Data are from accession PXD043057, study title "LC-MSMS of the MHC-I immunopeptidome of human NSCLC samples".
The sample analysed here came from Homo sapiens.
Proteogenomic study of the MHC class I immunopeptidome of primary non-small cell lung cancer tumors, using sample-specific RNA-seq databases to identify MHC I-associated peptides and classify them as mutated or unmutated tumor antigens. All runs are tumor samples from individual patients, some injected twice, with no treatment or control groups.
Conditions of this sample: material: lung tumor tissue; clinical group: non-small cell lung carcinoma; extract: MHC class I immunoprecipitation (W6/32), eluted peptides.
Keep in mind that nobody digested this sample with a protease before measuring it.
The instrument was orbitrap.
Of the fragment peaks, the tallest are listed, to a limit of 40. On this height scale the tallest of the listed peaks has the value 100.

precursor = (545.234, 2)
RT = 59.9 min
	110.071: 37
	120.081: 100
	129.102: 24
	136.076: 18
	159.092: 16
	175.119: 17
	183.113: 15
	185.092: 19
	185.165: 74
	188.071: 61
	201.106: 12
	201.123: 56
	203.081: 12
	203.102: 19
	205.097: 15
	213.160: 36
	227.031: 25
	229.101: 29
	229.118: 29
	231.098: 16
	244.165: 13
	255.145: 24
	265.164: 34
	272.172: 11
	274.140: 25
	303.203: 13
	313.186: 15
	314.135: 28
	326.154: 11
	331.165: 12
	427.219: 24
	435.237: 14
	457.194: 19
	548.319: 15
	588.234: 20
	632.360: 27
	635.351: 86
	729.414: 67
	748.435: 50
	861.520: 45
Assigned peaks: 274.140 = y3 +PSA, 229.101 = b2 +MP, 457.194 = b4 +MP, 588.234 = b5 +M, 201.106 = a2
Sequence: MPMPMPMPSA (0.90)
Calculated monoisotopic mass: 1088.4527 Da; Share of listed intensity explained: 9%; Backbone bonds with an ion: 4 of 9; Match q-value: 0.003; Protein: IST1 homolog (IST1, P53990); Species: Homo sapiens; Observed mass: 1088.453 Da; Residues whose order the peaks leave open: M1-P2, M3-P4, P6-M7, P8-A10
Apparently also in the isolation window: EVLLSIYPR/2 at m/z 545.32, with 175.119 = y1, 229.118 = b2, 272.172 = y2, 435.237 = y3, 548.319 = y4, 635.351 = y5, 748.435 = y6, 861.520 = y7